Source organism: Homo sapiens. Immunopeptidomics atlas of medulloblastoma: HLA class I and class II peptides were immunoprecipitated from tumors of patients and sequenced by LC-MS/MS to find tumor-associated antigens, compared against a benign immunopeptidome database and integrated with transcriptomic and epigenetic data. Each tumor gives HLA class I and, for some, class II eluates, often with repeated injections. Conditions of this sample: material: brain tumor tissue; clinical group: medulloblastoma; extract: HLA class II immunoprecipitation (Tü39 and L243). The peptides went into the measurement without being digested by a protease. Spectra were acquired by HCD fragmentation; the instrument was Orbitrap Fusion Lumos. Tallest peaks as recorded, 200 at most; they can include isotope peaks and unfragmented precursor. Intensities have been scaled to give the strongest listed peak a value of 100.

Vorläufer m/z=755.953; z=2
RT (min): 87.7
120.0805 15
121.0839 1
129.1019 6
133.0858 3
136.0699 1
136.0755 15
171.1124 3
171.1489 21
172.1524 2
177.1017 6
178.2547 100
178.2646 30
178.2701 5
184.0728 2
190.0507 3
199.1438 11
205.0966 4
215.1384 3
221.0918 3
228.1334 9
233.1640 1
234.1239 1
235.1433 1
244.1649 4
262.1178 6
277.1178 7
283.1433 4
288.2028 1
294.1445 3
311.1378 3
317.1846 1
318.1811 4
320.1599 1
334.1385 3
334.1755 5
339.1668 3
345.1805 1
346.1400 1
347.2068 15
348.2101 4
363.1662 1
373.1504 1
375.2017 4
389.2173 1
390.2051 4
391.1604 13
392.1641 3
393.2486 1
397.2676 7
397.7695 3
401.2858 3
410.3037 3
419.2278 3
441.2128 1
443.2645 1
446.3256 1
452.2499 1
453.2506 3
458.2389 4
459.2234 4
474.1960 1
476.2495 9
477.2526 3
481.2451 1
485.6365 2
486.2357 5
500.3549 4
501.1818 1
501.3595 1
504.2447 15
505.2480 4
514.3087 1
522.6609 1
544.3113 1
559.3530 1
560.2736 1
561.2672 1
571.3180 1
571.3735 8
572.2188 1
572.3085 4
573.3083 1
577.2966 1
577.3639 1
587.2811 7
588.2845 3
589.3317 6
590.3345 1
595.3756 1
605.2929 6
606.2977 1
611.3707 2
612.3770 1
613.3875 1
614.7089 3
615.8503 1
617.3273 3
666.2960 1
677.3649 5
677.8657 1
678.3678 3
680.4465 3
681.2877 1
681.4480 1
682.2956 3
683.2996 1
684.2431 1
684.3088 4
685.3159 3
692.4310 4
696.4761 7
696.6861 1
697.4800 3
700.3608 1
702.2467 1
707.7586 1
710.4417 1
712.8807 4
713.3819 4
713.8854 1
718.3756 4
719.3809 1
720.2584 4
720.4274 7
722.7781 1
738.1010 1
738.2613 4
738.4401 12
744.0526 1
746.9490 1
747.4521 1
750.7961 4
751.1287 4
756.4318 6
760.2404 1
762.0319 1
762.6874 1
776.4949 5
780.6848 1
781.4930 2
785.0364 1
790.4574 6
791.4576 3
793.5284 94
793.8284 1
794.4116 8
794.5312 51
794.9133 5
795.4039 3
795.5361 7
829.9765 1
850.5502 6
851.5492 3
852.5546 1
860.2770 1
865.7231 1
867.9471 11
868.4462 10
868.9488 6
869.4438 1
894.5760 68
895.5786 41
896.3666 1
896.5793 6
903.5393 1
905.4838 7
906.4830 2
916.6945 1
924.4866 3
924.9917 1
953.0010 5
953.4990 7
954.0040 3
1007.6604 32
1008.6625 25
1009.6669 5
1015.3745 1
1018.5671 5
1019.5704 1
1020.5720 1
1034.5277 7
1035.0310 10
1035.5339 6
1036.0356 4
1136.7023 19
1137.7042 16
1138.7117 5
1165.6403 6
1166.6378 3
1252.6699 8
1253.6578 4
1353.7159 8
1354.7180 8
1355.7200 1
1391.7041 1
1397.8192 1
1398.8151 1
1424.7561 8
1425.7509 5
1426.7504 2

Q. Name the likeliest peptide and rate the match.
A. LGGFEITPPVVLRL - near certain, 99%

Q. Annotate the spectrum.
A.
120.0805 → imm. F
121.0839 → imm. F M+1
171.1124 → b2
228.1334 → b3
262.1178 → internal GGF
288.2028 → y2
334.1385 → internal GFE
347.2068 → a4
348.2101 → a4 M+1
375.2017 → b4
390.2051 → internal FEI
391.1604 → internal GGFE
392.1641 → internal GGFE M+1
393.2486 → internal PPVV
397.2676 → y7++
397.7695 → y7++ M+1
401.2858 → y3
476.2495 → a5
477.2526 → a5 M+1
486.2357 → b5-H2O
500.3549 → y4
501.3595 → y4 M+1
504.2447 → b5
505.2480 → b5 M+1
589.3317 → a6
590.3345 → a6 M+1
617.3273 → b6
696.4761 → y6
697.4800 → y6 M+1
700.3608 → b7-H2O
718.3756 → b7
719.3809 → b7 M+1
746.9490 → precursor-H2O++
747.4521 → precursor-H2O++ M+1
776.4949 → y7-NH3
793.5284 → y7
794.5312 → y7 M+1
795.5361 → y7 M+2
894.5760 → y8
895.5786 → y8 M+1
896.5793 → y8 M+2
1007.6604 → y9
1008.6625 → y9 M+1
1009.6669 → y9 M+2
1136.7023 → y10
1137.7042 → y10 M+1
1138.7117 → y10 M+2
1397.8192 → y13
1398.8151 → y13 M+1

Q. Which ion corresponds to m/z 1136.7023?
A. What appears at m/z 1136.7023 is y10, namely the last 10 residues (EITPPVVLRL), charge 1+.

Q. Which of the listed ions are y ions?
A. y2, y3, y4, y6, y7, y8, y9, y10 and y13.

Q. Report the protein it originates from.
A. Nucleophosmin (NPM1, P06748), residues 89 to 102.